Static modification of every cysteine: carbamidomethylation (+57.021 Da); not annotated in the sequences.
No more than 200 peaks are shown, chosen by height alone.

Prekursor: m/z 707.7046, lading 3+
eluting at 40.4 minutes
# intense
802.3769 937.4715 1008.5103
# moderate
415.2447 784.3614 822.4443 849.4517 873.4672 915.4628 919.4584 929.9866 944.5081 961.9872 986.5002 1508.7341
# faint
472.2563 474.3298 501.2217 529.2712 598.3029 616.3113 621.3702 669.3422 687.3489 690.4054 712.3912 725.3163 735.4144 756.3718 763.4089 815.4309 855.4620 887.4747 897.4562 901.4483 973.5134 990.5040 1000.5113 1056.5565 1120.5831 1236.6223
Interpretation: VVPGFLGGSADLAS(fo)SNM(ox)TLLK
Confidence: very likely, 85%
Not ruled out: none found
Precursor error: +4.5 ppm
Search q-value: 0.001
Observed mass: 2120.092 Da
Fragment ions: y4 (474.3298), y5 (621.3702), y6 (735.4144), y7 (822.4443), y8 (937.4715), y9 (1008.5103), y11 (1236.6223), y15 (1508.7341), y19(2+) (961.9872), b11 (1000.5113), y8-CH4SO (873.4672), y8-H2O (919.4584), y9-CH4SO (944.5081), y9-H2O (990.5040), y19-CH4SO(2+) (929.9866), internal PGFLG (472.2563)

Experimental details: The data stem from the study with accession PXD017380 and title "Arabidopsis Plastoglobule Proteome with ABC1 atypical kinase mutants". In terms of species, the sample is from Arabidopsis thaliana. Recorded for this sample: strain: Col-0; time: 2.5 weeks growth; medium: soil, 16 hour photoperiod. Protease: trypsin. Instrument = Q Exactive.